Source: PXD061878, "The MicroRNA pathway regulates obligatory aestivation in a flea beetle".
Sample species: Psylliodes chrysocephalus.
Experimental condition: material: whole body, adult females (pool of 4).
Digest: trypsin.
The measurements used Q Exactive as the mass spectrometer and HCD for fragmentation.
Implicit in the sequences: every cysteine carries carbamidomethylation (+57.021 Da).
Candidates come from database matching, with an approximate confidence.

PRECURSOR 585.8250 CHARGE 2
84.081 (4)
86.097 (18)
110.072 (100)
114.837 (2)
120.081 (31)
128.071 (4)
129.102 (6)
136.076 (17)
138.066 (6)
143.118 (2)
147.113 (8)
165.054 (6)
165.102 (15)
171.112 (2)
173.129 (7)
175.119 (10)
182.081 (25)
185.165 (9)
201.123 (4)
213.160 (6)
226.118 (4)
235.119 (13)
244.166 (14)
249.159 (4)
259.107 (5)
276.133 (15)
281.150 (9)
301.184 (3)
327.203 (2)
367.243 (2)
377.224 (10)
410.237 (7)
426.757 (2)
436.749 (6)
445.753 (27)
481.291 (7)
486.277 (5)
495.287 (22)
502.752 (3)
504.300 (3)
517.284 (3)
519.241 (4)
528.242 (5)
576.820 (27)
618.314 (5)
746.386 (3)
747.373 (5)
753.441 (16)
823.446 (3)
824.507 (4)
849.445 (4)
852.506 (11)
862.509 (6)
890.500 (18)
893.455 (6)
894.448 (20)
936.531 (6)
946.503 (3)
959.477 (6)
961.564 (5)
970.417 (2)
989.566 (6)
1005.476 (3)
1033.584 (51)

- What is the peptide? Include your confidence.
  HPIRPFAAVY (99%)

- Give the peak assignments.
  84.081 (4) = unknown
86.097 (18) = Imm-L/I
110.072 (100) = Imm-H
114.837 (2) = unknown
120.081 (31) = Imm-F
128.071 (4) = unknown
129.102 (6) = unknown
136.076 (17) = Imm-Y
138.066 (6) = unknown
143.118 (2) = internal AV-CO
147.113 (8) = unknown
165.054 (6) = unknown
165.102 (15) = unknown
171.112 (2) = internal AV
173.129 (7) = unknown
175.119 (10) = unknown
182.081 (25) = y1
185.165 (9) = unknown
201.123 (4) = unknown
213.160 (6) = unknown
226.118 (4) = unknown
235.119 (13) = b2
244.166 (14) = unknown
249.159 (4) = unknown
259.107 (5) = unknown
276.133 (15) = unknown
281.150 (9) = y2
301.184 (3) = b5++
327.203 (2) = unknown
367.243 (2) = internal PIR
377.224 (10) = unknown
410.237 (7) = b7++
426.757 (2) = unknown
436.749 (6) = b8-H2O++
445.753 (27) = b8++
481.291 (7) = unknown
486.277 (5) = b9-H2O++
495.287 (22) = b9++
502.752 (3) = unknown
504.300 (3) = b4
517.284 (3) = unknown
519.241 (4) = unknown
528.242 (5) = unknown
576.820 (27) = parent-H2O++
618.314 (5) = unknown
746.386 (3) = unknown
747.373 (5) = unknown
753.441 (16) = unknown
823.446 (3) = y7
824.507 (4) = unknown
849.445 (4) = unknown
852.506 (11) = unknown
862.509 (6) = a8
890.500 (18) = b8
893.455 (6) = unknown
894.448 (20) = unknown
936.531 (6) = y8
946.503 (3) = unknown
959.477 (6) = unknown
961.564 (5) = unknown
970.417 (2) = unknown
989.566 (6) = b9
1005.476 (3) = unknown
1033.584 (51) = y9

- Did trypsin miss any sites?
  Zero.

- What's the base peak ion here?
  The peak at m/z 110.072 is assigned to Imm-H, which represents the immonium ion of histidine.

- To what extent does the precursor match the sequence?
  Taking 585.8246 as the calculated m/z, the error equals +0.8 ppm.